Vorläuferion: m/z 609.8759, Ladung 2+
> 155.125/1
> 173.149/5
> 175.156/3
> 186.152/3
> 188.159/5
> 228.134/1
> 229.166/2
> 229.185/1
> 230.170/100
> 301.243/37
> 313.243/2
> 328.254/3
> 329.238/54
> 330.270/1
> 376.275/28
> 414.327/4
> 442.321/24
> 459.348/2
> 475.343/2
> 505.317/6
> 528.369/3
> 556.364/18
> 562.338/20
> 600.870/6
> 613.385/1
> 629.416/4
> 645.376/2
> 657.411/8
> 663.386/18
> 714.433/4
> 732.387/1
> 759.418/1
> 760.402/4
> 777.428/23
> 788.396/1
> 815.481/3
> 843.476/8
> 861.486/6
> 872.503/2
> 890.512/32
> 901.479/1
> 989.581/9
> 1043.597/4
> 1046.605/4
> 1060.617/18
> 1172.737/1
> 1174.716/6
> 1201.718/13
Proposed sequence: (+229.16)-VLNTGEK(+229.16), almost certain
Mods: a TMT 6/10/11-plex tag on the N-terminus and a TMT 6/10/11-plex tag on K7
Mass error: -1.1 ppm
From protein: tRNA uridine 5-carboxymethylaminomethyl modification enzyme MnmG (mnmG, P64229)
Taxon: Staphylococcus aureus
Neutral mass: 1217.737 Da
Fragment matches:
> 155.125/1 none
> 173.149/5 none
> 175.156/3 none
> 186.152/3 none
> 188.159/5 none
> 228.134/1 int. LN
> 229.166/2 none
> 229.185/1 none
> 230.170/100 intact tag
> 301.243/37 a1
> 313.243/2 none
> 328.254/3 none
> 329.238/54 b1
> 330.270/1 none
> 376.275/28 y1
> 414.327/4 a2
> 442.321/24 b2
> 459.348/2 none
> 475.343/2 none
> 505.317/6 y2
> 528.369/3 a3
> 556.364/18 b3
> 562.338/20 y3
> 600.870/6 p-H2O^2+
> 613.385/1 none
> 629.416/4 a4
> 645.376/2 y4-H2O
> 657.411/8 b4
> 663.386/18 y4
> 714.433/4 b5
> 732.387/1 none
> 759.418/1 y5-H2O
> 760.402/4 y5-NH3
> 777.428/23 y5
> 788.396/1 none
> 815.481/3 a6
> 843.476/8 b6
> 861.486/6 none
> 872.503/2 y6-H2O
> 890.512/32 y6
> 901.479/1 none
> 989.581/9 none
> 1043.597/4 none
> 1046.605/4 none
> 1060.617/18 none
> 1172.737/1 none
> 1174.716/6 none
> 1201.718/13 none

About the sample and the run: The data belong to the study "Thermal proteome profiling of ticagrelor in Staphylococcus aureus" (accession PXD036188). organism=Staphylococcus aureus. Experimental condition: tmt mix: ticagrelor doses and temperatures (2D thermal proteome profiling). Peptides were generated by digestion with trypsin. Acquisition was done on Q Exactive.